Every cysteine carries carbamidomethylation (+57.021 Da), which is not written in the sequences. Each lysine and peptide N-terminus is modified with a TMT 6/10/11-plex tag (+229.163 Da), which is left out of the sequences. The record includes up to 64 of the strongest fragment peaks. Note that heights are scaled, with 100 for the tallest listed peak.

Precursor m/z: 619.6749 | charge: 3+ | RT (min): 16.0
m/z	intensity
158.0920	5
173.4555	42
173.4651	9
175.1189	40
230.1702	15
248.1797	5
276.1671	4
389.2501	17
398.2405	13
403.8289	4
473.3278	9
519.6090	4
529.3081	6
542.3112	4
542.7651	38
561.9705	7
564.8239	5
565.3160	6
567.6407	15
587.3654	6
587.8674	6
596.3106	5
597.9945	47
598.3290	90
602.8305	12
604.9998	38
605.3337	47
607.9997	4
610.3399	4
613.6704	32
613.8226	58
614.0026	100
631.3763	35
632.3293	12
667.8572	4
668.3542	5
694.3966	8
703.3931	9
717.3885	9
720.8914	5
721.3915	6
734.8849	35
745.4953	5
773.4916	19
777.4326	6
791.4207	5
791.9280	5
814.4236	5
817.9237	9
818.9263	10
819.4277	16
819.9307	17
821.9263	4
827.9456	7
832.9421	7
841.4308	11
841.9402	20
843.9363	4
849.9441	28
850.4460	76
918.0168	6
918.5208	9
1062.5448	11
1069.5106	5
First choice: KGESQTDIEITR with a sodium ion in place of a proton (+21.982 Da); the site is not settled
Estimated probability: 40%
Measured neutral mass: 1856.003 Da
Ions assigned: y1-NH3 (158.09); y1 (175.12); tag ion (230.17); y2 (276.17); y3 (389.25); b3^2 (398.24); prec-H2O^3 (613.67); b7^2 (613.82); prec-NH3^3 (614.00); y5 (631.38); b9^2 (734.88); b10^2 (791.42); b10^2+i (791.93); b11-H2O^2 (832.94); y9 (1062.54)

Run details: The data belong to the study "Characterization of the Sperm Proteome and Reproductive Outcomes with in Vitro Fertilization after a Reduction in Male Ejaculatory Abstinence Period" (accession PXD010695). Sampled organism(s): Homo sapiens. Sample details: material: sperm from semen; clinical group: normal. Enzyme used for proteolysis: trypsin. The peptide ions were fragmented by HCD; the mass spectrometer was Orbitrap Fusion.